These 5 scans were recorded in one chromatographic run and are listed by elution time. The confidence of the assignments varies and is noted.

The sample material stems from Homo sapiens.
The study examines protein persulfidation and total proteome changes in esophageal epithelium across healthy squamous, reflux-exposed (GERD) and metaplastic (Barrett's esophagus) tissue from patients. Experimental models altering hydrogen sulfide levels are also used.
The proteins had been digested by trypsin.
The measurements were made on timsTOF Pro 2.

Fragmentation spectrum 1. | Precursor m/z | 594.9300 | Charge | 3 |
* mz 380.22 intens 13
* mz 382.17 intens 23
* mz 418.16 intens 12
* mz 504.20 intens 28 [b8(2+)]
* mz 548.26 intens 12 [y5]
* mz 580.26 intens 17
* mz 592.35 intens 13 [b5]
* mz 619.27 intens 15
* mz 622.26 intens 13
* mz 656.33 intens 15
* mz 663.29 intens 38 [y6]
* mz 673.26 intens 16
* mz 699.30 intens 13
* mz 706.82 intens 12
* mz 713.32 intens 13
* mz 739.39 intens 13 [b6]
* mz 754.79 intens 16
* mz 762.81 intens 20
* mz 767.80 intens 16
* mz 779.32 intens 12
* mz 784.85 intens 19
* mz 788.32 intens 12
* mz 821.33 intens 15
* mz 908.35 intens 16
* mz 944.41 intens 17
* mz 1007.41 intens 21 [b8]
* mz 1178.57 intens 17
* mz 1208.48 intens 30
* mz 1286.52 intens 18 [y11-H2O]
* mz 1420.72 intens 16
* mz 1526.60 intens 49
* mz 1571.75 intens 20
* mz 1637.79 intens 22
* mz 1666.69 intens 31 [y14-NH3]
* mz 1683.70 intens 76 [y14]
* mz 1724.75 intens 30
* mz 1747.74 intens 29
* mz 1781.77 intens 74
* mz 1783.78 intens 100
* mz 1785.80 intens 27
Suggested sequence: VIEHIM(+15.99)EDLDTNADK with an aluminium ion in place of three protons (+23.958 Da); the site is not settled (0.40)

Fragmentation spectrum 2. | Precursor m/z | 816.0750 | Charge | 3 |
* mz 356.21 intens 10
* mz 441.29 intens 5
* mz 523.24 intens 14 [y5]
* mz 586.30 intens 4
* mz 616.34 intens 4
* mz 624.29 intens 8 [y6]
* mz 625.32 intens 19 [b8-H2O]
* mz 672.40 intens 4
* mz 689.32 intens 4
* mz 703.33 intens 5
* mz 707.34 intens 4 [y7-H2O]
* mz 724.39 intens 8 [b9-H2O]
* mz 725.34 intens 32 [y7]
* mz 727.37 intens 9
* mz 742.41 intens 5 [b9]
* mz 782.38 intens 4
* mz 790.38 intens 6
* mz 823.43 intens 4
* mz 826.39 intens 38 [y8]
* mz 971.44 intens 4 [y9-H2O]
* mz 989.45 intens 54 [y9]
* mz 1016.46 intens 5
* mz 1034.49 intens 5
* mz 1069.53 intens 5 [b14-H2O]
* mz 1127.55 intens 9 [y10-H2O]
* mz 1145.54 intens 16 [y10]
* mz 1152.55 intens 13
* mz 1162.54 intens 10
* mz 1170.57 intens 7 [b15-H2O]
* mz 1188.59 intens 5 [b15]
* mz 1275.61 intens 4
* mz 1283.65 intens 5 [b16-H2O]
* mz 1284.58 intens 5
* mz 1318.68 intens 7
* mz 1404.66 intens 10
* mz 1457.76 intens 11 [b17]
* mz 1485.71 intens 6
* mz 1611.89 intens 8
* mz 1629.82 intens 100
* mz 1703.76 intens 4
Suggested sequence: AIGGGLSSVGGGSSTIK(+27.99)YTTTSSSSR (0.40)

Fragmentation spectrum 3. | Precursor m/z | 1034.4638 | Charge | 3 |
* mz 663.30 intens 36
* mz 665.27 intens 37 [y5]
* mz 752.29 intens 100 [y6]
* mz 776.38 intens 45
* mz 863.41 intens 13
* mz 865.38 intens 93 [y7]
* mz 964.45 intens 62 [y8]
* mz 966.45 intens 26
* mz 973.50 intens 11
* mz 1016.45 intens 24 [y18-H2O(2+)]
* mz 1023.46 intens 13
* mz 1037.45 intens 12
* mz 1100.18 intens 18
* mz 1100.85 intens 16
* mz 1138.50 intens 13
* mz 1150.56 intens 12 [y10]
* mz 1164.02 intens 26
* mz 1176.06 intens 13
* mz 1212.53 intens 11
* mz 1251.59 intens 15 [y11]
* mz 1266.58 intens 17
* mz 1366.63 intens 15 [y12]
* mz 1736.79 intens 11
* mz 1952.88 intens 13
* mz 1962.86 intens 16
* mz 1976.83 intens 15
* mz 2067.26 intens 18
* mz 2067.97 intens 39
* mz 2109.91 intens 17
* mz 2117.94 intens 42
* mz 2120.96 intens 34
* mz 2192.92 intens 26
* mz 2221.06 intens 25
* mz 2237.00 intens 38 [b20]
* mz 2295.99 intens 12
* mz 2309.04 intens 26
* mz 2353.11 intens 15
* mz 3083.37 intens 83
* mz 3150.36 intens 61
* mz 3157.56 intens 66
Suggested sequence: MFFDAELSQ(-17.03)MQTHVSDTSVVLSM(+15.99)DNNR (0.15); or MFFDAELSQMQ(-17.03)THVSDTSVVLSM(+15.99)DNNR (0.15)
Positional isomers that this scan does not fully resolve.

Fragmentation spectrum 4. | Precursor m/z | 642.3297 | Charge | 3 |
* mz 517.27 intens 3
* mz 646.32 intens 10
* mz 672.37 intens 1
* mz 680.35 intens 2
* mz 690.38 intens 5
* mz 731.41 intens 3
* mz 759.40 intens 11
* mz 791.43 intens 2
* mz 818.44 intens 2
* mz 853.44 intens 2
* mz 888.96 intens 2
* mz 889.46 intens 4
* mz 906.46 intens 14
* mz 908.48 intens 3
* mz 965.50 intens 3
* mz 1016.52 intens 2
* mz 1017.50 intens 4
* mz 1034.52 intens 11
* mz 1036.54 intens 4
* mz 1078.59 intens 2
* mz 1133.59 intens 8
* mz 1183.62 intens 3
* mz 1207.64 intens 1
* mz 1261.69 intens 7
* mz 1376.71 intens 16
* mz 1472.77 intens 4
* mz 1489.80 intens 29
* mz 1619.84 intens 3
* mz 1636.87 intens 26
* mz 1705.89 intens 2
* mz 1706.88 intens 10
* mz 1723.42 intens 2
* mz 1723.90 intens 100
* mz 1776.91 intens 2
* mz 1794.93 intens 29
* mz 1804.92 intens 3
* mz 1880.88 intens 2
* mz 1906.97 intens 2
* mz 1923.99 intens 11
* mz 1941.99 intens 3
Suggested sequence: unknown

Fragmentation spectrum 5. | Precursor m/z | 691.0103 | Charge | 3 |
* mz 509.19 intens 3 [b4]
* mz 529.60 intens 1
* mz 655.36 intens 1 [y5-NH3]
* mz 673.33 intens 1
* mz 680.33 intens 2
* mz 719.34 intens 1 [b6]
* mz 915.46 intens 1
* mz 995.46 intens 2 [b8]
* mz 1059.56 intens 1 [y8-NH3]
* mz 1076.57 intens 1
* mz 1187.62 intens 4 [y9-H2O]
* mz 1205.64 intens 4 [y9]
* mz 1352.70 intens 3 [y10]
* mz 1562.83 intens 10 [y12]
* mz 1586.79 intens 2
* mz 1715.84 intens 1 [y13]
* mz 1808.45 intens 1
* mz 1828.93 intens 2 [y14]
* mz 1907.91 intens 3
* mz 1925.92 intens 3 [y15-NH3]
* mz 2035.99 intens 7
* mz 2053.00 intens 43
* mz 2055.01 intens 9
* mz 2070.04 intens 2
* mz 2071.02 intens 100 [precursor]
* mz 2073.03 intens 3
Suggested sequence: QNLEPLFEQYINNLRR with an aluminium ion in place of three protons (+23.958 Da) (unlocalised) (0.40)